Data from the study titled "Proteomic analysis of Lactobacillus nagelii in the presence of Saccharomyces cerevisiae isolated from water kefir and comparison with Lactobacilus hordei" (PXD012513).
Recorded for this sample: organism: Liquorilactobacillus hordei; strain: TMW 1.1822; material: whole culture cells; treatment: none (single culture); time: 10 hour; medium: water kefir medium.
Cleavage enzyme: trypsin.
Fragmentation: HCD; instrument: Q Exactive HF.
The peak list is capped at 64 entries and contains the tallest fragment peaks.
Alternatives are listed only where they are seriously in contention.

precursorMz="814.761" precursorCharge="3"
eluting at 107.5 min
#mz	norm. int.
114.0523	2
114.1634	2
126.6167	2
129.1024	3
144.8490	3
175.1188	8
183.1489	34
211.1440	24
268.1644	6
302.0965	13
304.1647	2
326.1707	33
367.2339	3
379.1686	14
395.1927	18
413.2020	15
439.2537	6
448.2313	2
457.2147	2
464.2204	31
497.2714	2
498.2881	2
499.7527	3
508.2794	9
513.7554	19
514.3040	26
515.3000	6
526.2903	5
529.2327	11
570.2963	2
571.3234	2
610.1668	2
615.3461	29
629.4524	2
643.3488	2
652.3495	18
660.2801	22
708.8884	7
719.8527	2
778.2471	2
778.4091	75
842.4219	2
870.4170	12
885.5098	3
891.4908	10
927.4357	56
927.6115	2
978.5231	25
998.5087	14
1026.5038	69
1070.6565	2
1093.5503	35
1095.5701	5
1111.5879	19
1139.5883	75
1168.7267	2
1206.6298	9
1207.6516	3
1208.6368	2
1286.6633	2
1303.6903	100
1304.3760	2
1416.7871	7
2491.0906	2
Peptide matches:
#1 ARADDMPIGVLPIDSIYTPIER - 0.99
Modifications: none
Bond coverage: 16 of 21
Taxon: Liquorilactobacillus hordei
Precursor neutral mass: 2441.261 Da
Order taken from the database: A1-D5, P19-I20
Peak identities: {"1303.69": "y11", "778.41": "y6", "1139.59": "b11", "1026.50": "b10", "927.44": "b9", "1093.55": "y9", "183.15": "PI-CO internal", "326.17": "PID internal", "464.22": "b9(2+)", "615.35": "y5", "514.30": "y4", "978.52": "y8", "211.14": "PI internal", "660.28": "b6", "513.76": "b10(2+)", "1111.59": "a11", "652.35": "y11(2+)", "413.20": "PIDS internal", "379.17": "b7(2+)", "998.51": "a10", "302.10": "ADD internal", "870.42": "b8", "529.23": "b5", "891.49": "y7", "1206.63": "y10", "175.12": "y1", "708.89": "y12(2+)", "1416.79": "y12", "268.16": "PIG internal", "439.25": "LPID internal", "526.29": "PIDSI internal", "367.23": "PIGV internal", "570.30": "b11(2+)", "457.21": "DMPI internal", "1286.66": "y11-NH3", "497.27": "y4-NH3", "304.16": "y2", "842.42": "a8", "643.35": "y11-H2O(2+)"}